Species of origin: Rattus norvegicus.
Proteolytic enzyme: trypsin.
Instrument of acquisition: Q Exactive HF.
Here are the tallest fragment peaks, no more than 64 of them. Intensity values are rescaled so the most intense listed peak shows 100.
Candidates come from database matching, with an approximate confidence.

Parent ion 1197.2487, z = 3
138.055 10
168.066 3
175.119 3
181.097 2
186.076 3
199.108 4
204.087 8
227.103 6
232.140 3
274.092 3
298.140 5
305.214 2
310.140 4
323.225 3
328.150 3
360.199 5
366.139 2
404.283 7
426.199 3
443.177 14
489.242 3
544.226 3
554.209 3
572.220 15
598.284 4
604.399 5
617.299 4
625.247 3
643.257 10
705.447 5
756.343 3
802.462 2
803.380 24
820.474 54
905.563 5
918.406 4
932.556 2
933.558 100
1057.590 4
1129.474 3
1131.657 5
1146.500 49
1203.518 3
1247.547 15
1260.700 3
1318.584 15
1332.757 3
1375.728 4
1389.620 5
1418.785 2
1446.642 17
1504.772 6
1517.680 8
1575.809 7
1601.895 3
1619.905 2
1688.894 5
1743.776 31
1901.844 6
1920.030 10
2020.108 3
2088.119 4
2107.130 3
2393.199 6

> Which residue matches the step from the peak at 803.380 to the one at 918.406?
The residue mass of aspartate (D) is 115.027, which matches the gap of 115.026.

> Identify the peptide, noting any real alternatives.
1) [+304.2071]-VSLTDIPTEDEALGTPEAGAATPMDWQEQGR [firm, 99%]

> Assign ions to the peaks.
175.12 -> y1, 181.10 -> int(PT-H2O), 199.11 -> int(PT), 227.10 -> int(PE), 232.14 -> y2, 298.14 -> int(PEA), 305.21 -> tag ion, 310.14 -> int(PTE-H2O), 328.15 -> int(PTE), 360.20 -> y3, 404.28 -> b1, 426.20 -> int(PEAGA), 443.18 -> int(PTED), 489.24 -> y4, 572.22 -> int(PTEDE), 604.40 -> b3, 617.30 -> y5, 643.26 -> int(PTEDEA), 705.45 -> b4, 802.46 -> b5-H2O, 803.38 -> y6, 820.47 -> b5, 905.56 -> a6, 918.41 -> y7, 933.56 -> b6, 1129.47 -> y9-NH3, 1131.66 -> b8, 1146.50 -> y9, 1247.55 -> y10, 1260.70 -> b9, 1318.58 -> y11, 1375.73 -> b10, 1389.62 -> y12, 1446.64 -> y13, 1504.77 -> b11, 1517.68 -> y14, 1575.81 -> b12, 1688.89 -> b13, 1743.78 -> y16, 1901.84 -> y18